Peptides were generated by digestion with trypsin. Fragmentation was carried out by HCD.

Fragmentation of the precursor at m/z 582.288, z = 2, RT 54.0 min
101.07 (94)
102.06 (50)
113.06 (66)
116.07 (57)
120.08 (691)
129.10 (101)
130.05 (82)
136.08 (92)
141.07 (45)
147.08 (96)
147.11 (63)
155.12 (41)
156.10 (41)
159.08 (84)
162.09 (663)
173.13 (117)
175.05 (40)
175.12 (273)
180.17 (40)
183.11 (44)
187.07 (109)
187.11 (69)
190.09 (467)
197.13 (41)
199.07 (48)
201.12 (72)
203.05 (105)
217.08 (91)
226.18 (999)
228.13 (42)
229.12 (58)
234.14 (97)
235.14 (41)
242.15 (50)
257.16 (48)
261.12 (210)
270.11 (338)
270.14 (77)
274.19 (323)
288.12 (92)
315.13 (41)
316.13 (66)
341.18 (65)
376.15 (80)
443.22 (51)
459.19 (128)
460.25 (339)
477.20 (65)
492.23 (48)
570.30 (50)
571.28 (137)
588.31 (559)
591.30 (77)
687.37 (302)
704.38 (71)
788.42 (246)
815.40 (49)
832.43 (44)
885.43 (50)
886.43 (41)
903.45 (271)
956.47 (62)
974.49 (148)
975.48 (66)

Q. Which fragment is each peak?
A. 120.08 (immonium F); 162.09 (a1); 588.31 (y5); 190.09 (b1); 460.25 (y4); 274.19 (y2); 687.37 (y6); 175.12 (y1); 903.45 (y8); 788.42 (y7); 261.12 (b2); 974.49 (y9); 571.28 (y5-NH3); 459.19 (b4-H2O); 173.13 (internal TV-CO); 187.07 (internal AD); 101.07 (immonium Q); 217.08 (internal DT); 159.08 (internal AD-CO); 376.15 (b3); 201.12 (internal TV); 477.20 (b4); 229.12 (internal EV); 443.22 (y4-NH3); 102.06 (immonium E); 885.43 (y8-H2O); 570.30 (y5-H2O); 199.07 (internal DT-H2O); 257.16 (y2-NH3); 183.11 (internal TV-H2O); 228.13 (internal VQ); 886.43 (y8-NH3); 315.13 (internal QGE)

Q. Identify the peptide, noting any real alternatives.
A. (ac)-FADTVQGEVR (almost certain)

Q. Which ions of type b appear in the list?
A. b1, b2, b3 and b4.